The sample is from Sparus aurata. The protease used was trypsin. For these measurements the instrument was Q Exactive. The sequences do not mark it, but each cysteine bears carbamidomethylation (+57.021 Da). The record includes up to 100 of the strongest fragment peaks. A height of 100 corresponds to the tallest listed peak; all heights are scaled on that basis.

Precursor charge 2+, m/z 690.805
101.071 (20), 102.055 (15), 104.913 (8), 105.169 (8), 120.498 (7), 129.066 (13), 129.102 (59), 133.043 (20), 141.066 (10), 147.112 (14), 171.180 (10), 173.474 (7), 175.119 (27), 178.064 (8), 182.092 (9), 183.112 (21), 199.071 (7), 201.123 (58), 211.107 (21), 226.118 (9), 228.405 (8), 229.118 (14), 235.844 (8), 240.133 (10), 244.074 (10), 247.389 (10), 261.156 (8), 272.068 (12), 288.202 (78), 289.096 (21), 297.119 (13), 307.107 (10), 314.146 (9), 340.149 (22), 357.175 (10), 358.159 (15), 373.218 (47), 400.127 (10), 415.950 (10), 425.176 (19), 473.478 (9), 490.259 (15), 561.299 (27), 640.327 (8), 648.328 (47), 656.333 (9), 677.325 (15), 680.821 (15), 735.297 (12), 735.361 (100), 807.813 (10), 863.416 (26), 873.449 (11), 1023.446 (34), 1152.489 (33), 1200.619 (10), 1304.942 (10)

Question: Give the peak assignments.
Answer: {"y1": 175.119, "y2": 288.202, "y4": 490.259, "y5": 561.299, "y6": 648.328, "y7": 735.361, "y8": 863.416, "y9": 1023.446, "y10": 1152.489, "b2": 229.118, "b3": 358.159, "b2-18": 211.107, "b3-18": 340.149, "a1": 102.055, "a2": 201.123, "int CQ": 289.096, "immonium Q": 101.071, "immonium C(cam)": 133.043}

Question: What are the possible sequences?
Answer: EVECQSSASDLR (high, 99%)

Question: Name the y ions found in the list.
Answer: y1, y2, y4, y5, y6, y7, y8, y9 and y10.

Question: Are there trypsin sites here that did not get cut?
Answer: No missed sites.

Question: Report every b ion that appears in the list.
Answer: b2 and b3.